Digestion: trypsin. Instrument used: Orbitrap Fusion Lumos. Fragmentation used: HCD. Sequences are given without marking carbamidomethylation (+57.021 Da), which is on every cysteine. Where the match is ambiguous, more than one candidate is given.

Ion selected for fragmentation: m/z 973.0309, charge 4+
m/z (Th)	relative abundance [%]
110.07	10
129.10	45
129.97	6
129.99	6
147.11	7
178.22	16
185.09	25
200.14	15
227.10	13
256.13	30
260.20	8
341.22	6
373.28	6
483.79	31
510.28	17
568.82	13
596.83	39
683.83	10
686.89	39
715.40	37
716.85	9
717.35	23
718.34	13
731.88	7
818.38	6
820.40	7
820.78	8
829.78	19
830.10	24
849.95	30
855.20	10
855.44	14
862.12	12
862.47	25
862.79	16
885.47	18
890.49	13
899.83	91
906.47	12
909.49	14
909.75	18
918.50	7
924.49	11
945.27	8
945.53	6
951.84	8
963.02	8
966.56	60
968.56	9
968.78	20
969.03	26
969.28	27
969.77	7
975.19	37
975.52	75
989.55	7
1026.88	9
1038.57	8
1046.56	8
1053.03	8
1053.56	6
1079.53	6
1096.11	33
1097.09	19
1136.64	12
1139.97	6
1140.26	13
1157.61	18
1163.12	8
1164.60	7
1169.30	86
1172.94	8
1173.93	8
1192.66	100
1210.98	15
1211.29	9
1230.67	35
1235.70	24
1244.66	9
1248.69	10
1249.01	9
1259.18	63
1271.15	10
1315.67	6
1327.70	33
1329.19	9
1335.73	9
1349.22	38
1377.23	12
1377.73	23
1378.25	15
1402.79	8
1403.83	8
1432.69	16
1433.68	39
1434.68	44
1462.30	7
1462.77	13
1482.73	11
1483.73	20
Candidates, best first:
  [Acetyl]-AAAKPENLSLVVHGPGDLRLENYPIPEPGPNEVLLK (probable, 90%)
PTMs: acetylation on the N-terminus
Monoisotopic mass: 3888.0785 Da
Error: +4.1 ppm
Explained intensity: 66%
Bond coverage: 17 of 35
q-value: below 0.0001
Identified fragments:
mz,ion
1192.66,y11
899.83,b25³⁺
1169.30,y32³⁺
975.52,b19-H2O²⁺
1259.18,y23²⁺
966.56,y9
129.10,y1-H2O
596.83,y11²⁺
686.89,b13²⁺
1349.22,b25²⁺
715.40,b14²⁺
975.19,b27³⁺
1230.67,y22²⁺
1327.70,y24²⁺
1096.11,y19²⁺
483.79,y9²⁺
256.13,b3
849.95,b17²⁺
969.28,parent-NH3⁴⁺ 13C2
969.03,parent-NH3⁴⁺ 13C
185.09,b2
1235.70,b12
1377.73,y25²⁺ 13C
968.78,parent-NH3⁴⁺
1097.09,b21-NH3²⁺
829.78,b23³⁺
885.47,y24³⁺
510.28,b10-H2O²⁺
200.14,internal AK
568.82,b11²⁺
227.10,internal PE
1136.64,b11
1377.23,y25²⁺
862.12,b24³⁺
906.47,b18²⁺
924.49,b9
110.07,H immonium
1172.94,b33³⁺
1402.79,y13
260.20,y2
820.78,y22³⁺
918.50,y25³⁺
147.11,y1
373.28,y3